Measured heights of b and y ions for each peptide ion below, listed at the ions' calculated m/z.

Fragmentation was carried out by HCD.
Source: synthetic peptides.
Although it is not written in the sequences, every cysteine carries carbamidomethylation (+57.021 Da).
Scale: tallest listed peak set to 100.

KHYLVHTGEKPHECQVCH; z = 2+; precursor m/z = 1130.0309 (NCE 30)
156.08 = 19 = y1
266.16 = 10 = b2
316.11 = 36 = y2
415.18 = 17 = y3
429.22 = 18 = b3
542.31 = 36 = b4
641.38 = 86 = b5
703.27 = 17 = y5
778.44 = 50 = b6
832.31 = 20 = y6
879.48 = 31 = b7
915.92 = 22 = y15^2
922.95 = 19 = b15^2
972.48 = 65 = b16^2
997.45 = 75 = y16^2
1052.50 = 84 = b17^2
1065.55 = 25 = b9
1065.98 = 94 = y17^2
1066.42 = 100 = y8
1193.64 = 39 = b10

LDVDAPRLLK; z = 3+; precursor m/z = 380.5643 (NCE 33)
147.11 = 25 = y1
187.14 = 9 = y3^2
229.12 = 14 = b2
260.20 = 9 = y2
313.72 = 12 = y5^2
349.24 = 20 = y6^2
373.28 = 4 = y3
406.75 = 11 = y7^2
456.29 = 9 = y8^2
513.80 = 5 = y9^2
529.38 = 5 = y4
626.43 = 71 = y5
697.47 = 71 = y6
767.40 = 5 = b7
812.50 = 100 = y7
880.49 = 5 = b8

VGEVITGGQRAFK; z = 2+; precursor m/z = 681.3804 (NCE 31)
147.11 = 9 = y1
157.10 = 16 = b2
286.14 = 97 = b3
294.18 = 5 = y2
365.22 = 3 = y3
385.21 = 45 = b4
432.74 = 6 = y8^2
489.28 = 12 = y9^2
498.29 = 8 = b5
521.32 = 3 = y4
534.79 = 2 = b11^2
538.81 = 16 = y10^2
599.34 = 3 = b6
603.34 = 9 = y11^2
631.85 = 18 = y12^2
649.38 = 3 = y5
656.36 = 1 = b7
706.40 = 11 = y6
763.42 = 47 = y7
864.47 = 100 = y8
977.55 = 50 = y9
997.54 = 2 = b10
1068.58 = 3 = b11
1076.62 = 8 = y10
1205.66 = 1 = y11
1215.65 = 4 = b12
1262.69 = 2 = y12

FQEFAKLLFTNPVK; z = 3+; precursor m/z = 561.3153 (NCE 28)
147.11 = 9 = y1
246.18 = 1 = y2
276.13 = 42 = b2
343.23 = 11 = y3
353.20 = 4 = y6^2
405.18 = 9 = b3
409.74 = 1 = y7^2
432.73 = 4 = b7^2
457.28 = 5 = y4
466.28 = 2 = y8^2
489.28 = 2 = b8^2
530.33 = 7 = y9^2
552.25 = 2 = b4
558.32 = 16 = y5
565.85 = 8 = y10^2
613.33 = 1 = b10^2
623.28 = 5 = b5
639.38 = 20 = y11^2
670.36 = 2 = b11^2
703.91 = 100 = y12^2
705.39 = 38 = y6
751.38 = 4 = b6
767.94 = 19 = y13^2
818.48 = 19 = y7
864.46 = 7 = b7
931.56 = 11 = y8
977.55 = 2 = b8
1059.66 = 2 = y9
1130.69 = 1 = y10

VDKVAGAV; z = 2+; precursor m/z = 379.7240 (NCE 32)
118.09 = 100 = y1
189.12 = 25 = y2
215.10 = 9 = b2
246.14 = 3 = y3
317.18 = 4 = y4
343.20 = 26 = b3
416.25 = 3 = y5
442.27 = 16 = b4
513.30 = 4 = b5
544.35 = 15 = y6
570.32 = 17 = b6
641.36 = 16 = b7
659.37 = 34 = y7

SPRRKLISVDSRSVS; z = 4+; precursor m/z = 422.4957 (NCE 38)
106.05 = 87 = y1
185.09 = 4 = b2
205.12 = 1 = y2
249.15 = 4 = b4^2
313.20 = 15 = b5^2
313.53 = 5 = b8^3
369.74 = 10 = b6^2
426.28 = 14 = b7^2
448.25 = 11 = y4
465.94 = 100 = b12^3
469.80 = 44 = b8^2
494.95 = 26 = b13^3
497.29 = 7 = b4
519.33 = 18 = b9^2
535.28 = 56 = y5
576.85 = 76 = b10^2
620.36 = 12 = b11^2
650.31 = 51 = y6

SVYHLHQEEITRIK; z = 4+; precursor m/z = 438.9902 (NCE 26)
147.11 = 2 = y1
187.11 = 11 = b2
260.20 = 1 = y2
315.72 = 3 = y5^2
380.24 = 1 = y6^2
385.22 = 1 = y9^3
416.30 = 1 = y3
422.91 = 3 = y10^3
444.76 = 1 = y7^2
468.60 = 21 = y11^3
497.74 = 1 = b8^2
498.59 = 1 = b12^3
508.79 = 5 = y8^2
517.35 = 7 = y4
522.95 = 100 = y12^3
555.97 = 6 = y13^3
562.26 = 3 = b9^2
577.32 = 7 = y9^2
630.43 = 6 = y5
633.86 = 17 = y10^2
702.39 = 6 = y11^2
759.47 = 5 = y6
888.51 = 3 = y7

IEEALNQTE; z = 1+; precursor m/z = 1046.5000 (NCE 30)
148.06 = 7 = y1
243.13 = 52 = b2
249.11 = 6 = y2
372.18 = 51 = b3
377.17 = 11 = y3
443.21 = 100 = b4
491.21 = 13 = y4
556.30 = 29 = b5
604.29 = 7 = y5
670.34 = 20 = b6
798.40 = 19 = b7
899.45 = 3 = b8

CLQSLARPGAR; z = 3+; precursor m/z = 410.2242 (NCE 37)
175.12 = 100 = y1
200.62 = 6 = y4^2
274.12 = 10 = b2
278.67 = 7 = y5^2
303.18 = 4 = y3
314.19 = 15 = y6^2
370.73 = 16 = y7^2
400.23 = 85 = y4
414.25 = 56 = y8^2
478.28 = 85 = y9^2
534.82 = 21 = y10^2
556.33 = 4 = y5

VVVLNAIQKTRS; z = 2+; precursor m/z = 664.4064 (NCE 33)
106.05 = 1 = y1
199.14 = 100 = b2
262.15 = 4 = y2
298.21 = 54 = b3
363.20 = 11 = y3
366.72 = 1 = y6^2
402.24 = 4 = y7^2
411.30 = 6 = b4
459.26 = 14 = y8^2
491.29 = 12 = y4
515.80 = 31 = y9^2
565.34 = 58 = y10^2
596.38 = 6 = b6
611.89 = 3 = b11^2
614.87 = 15 = y11^2
619.35 = 28 = y5
732.44 = 29 = y6
803.47 = 31 = y7
917.52 = 78 = y8
1030.60 = 58 = y9
1129.67 = 47 = y10
1228.74 = 1 = y11

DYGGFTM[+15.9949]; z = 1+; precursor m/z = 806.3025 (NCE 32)
166.05 = 39 = y1
267.10 = 100 = y2
279.10 = 11 = b2
336.12 = 9 = b3
393.14 = 25 = b4
414.17 = 11 = y3
471.19 = 2 = y4
528.21 = 7 = y5
540.21 = 3 = b5
641.26 = 5 = b6